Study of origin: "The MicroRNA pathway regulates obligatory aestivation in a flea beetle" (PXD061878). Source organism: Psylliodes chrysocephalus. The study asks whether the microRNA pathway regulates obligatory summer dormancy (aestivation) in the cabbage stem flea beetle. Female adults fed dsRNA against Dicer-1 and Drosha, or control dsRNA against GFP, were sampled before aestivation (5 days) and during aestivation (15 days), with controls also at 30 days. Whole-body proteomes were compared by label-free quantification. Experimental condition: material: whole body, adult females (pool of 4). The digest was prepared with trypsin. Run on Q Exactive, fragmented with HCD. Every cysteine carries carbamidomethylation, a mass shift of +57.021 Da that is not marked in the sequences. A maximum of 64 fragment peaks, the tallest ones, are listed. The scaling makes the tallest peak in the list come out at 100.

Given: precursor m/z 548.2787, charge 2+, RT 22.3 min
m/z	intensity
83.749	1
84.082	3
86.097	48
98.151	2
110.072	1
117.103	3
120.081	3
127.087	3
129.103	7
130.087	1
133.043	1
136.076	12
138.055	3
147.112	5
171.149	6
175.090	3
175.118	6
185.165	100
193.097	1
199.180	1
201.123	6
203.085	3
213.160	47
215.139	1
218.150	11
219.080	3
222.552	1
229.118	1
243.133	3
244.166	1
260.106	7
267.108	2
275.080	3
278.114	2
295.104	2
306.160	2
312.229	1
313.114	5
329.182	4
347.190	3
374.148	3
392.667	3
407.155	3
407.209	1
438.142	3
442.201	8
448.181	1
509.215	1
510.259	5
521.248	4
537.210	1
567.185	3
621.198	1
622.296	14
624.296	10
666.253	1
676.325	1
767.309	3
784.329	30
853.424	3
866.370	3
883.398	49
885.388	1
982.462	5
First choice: LVVCNYEAK
Posterior probability: 99%
Chemical formula: C48H78N12O15S | Theoretical neutral mass: 1094.5430 Da | Error: -0.2 ppm | Bond coverage: 8 of 8 | Protein match: GH18 domain-containing protein (PSYICH_LOCUS14919, A0A9P0D8C6) | Protein positions: 22-30 | Organism: Psylliodes chrysocephalus | Residues the ladder does not order: none
Fragment matches:
m/z 84.082: K-NH3 immonium
m/z 86.097: L/I immonium
m/z 129.103: y1-H2O
m/z 130.087: y1-NH3
m/z 133.043: C(cam) immonium
m/z 136.076: Y immonium
m/z 147.112: y1
m/z 185.165: a2
m/z 201.123: y2-NH3
m/z 213.160: b2
m/z 218.150: y2
m/z 260.106: int VC
m/z 275.080: int CN
m/z 278.114: int NY
m/z 312.229: b3
m/z 329.182: y3-H2O
m/z 347.190: y3
m/z 374.148: int VCN
m/z 392.667: y6++
m/z 407.155: int NYE
m/z 438.142: int CNY
m/z 442.201: y7++
m/z 510.259: y4
m/z 537.210: int VCNY
m/z 567.185: int CNYE
m/z 624.296: y5
m/z 767.309: y6-NH3
m/z 784.329: y6
m/z 866.370: y7-NH3
m/z 883.398: y7
m/z 982.462: y8